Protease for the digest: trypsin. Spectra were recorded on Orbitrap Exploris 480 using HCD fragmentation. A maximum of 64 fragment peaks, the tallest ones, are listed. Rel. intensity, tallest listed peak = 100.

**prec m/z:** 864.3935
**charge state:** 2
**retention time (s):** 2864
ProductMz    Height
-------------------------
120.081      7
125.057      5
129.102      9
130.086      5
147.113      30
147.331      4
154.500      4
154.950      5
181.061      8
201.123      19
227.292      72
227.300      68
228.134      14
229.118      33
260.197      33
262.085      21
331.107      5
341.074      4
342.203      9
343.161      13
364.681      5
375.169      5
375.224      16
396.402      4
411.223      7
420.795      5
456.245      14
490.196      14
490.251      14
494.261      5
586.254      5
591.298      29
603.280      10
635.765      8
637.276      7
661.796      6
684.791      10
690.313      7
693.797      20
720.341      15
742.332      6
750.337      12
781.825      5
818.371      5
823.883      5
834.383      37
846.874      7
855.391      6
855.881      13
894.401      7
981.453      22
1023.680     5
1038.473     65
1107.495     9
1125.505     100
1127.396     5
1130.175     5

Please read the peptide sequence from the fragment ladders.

At charge 2+, a precursor m/z of 864.3935 gives a neutral mass of 1726.772 Da.

y series, C-terminal residue first, counted from water plus a proton (19.018):
y1 147.113: +128.095 = K
y2 260.197: +113.084 = L/I
y3 375.224: +115.027 = D
y4 490.251: +115.027 = D
y5 591.298: +101.047 = T
y6 720.341: +129.043 = E
y7 834.383: +114.042 = N
y8 981.453: +147.070 = F
y9 1038.473: +57.020 = G
y10 1125.505: +87.032 = S
Mass difference, last y ion to MH+: 602.27 = an unassigned stretch

b ladder as read from the N-terminus, with a proton (1.007) as the base:
b2 229.118: +228.111 = a gap that could be D + L/I, or E + V, or M + P
b3 342.203: +113.085 = L/I
b4 456.245: +114.042 = N
b5 603.280: +147.035 = M(+15.99)
b6 690.313: +87.033 = S
b8 894.401: +204.088 = a gap that could be F + G

Result: <228.111>LNM(ox)SGFNETDDLK, incomplete where a mass is shown. Leu and Ile weigh the same, so both are written L.

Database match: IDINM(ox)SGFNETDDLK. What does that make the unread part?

228.111 = ID (calculated 228.111)
The peptide's calculated mass is 1726.772 Da.

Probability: 99%
Peaks accounted for: 120.081 [imm. F], 129.102 [y1-H2O], 130.086 [y1-NH3], 147.113 [y1], 201.123 [a2], 228.134 [int. IN], 229.118 [b2], 260.197 [y2], 262.085 [int. NM(ox)], 342.203 [b3], 343.161 [int. DIN], 375.169 [int. INM(ox)], 375.224 [y3], 456.245 [b4], 490.196 [int. DINM(ox)], 490.251 [y4], 586.254 [b5-NH3], 591.298 [y5], 603.280 [b5], 661.796 [y12-CH4SO 2+], 684.791 [y12-H2O 2+], 690.313 [b6], 693.797 [y12 2+], 720.341 [y6], 750.337 [y13 2+], 834.383 [y7], 855.391 [prec-H2O 2+], 855.881 [prec-NH3 2+], 894.401 [b8], 981.453 [y8], 1038.473 [y9], 1107.495 [y10-H2O], 1125.505 [y10]